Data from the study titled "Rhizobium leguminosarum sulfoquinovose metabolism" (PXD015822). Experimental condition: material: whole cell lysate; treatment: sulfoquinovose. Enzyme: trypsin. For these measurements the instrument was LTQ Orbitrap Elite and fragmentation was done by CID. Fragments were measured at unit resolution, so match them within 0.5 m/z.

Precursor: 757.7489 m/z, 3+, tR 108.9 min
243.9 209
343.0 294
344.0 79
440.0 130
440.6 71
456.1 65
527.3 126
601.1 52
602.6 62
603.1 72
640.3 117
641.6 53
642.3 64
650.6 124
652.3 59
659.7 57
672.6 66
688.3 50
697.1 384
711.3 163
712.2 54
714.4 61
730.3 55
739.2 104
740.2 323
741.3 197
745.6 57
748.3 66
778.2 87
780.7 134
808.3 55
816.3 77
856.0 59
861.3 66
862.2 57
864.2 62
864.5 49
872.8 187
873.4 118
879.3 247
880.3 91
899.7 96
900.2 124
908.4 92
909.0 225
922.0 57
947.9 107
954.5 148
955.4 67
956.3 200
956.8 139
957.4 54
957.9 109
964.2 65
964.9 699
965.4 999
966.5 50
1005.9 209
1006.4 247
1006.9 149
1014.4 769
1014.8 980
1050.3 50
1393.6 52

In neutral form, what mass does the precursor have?
The value is 2270.225 Da, the product of (m/z − 1.00728) and 3.

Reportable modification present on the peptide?
None.

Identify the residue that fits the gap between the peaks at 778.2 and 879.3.
Here the gap is 101.1, a match for threonine (T) with its residue mass of 101.0.

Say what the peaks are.
243.9 (y2); 343.0 (y3); 440.0 (b8(2+)); 456.1 (y4); 527.3 (y5); 602.6 (b11(2+)); 640.3 (y6); 650.6 (b12-17(2+) or b12-18(2+)); 697.1 (y13(2+)); 711.3 (y7); 712.2 (y7 iso1); 778.2 (b7); 780.7 (b14(2+)); 816.3 (b15(2+)); 872.8 (b16(2+)); 879.3 (b8); 880.3 (b8 iso1); 908.4 (b17(2+)); 954.5 (y9); 955.4 (y9 iso1); 956.3 (b18-17(2+) or b18-18(2+)); 965.4 (b18(2+)); 1005.9 (b19-17(2+) or b19-18(2+)); 1014.8 (b19(2+))

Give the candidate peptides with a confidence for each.
HAVNENLTPDLLNEALALVPK, 99%

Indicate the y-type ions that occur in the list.
y2, y3, y4, y5, y6, y7, y9 and y13.

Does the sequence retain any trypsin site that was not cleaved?
No missed cleavages.

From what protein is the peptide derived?
Carbohydrate kinase (A4U53_18650, A0A179BUL8, Rhizobium leguminosarum), residues 289 to 309; it is shared, with other genes numbering 14.

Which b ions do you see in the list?
b7, b8, b11, b14, b15, b16, b17, b18 and b19.